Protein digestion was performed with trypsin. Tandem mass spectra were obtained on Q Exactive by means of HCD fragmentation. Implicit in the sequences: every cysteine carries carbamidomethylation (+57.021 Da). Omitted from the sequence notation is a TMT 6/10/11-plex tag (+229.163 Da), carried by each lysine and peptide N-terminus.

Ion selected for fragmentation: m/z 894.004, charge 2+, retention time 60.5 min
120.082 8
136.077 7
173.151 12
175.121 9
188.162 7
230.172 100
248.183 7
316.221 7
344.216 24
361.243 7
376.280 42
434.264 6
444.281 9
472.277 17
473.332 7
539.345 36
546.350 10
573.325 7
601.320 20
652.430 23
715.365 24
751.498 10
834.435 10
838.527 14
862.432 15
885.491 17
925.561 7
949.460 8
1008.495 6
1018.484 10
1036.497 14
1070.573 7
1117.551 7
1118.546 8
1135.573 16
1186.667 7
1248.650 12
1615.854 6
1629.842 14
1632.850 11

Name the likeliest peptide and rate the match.
NQENFSSVLYK
Confidence: 99%

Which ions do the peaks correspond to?
  376.280 y1
  539.345 y2
  652.430 y3
  751.498 y4
  838.527 y5
  925.561 y6
  1186.667 y8
  344.216 b1
  472.277 b2
  601.320 b3
  715.365 b4
  862.432 b5
  949.460 b6
  1036.497 b7
  1135.573 b8
  1248.650 b9
  1018.484 b7-H2O
  1117.551 b8-H2O
  1118.546 b8-NH3
  316.221 a1
  444.281 a2
  573.325 a3
  834.435 a5
  885.491 prec-NH3(2+)
  120.082 imm(F)
  136.077 imm(Y)
  230.172 tag ion

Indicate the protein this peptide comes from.
Nebulin (Neb, A0A571BF58, Mus musculus), residues 6997 to 7007.

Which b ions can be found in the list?
b1, b2, b3, b4, b5, b6, b7, b8 and b9.

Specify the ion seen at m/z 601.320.
m/z 601.320 is labelled b3, which refers to the first 3 residues (NQE), charge 1+.

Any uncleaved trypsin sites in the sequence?
Missed cleavages: none.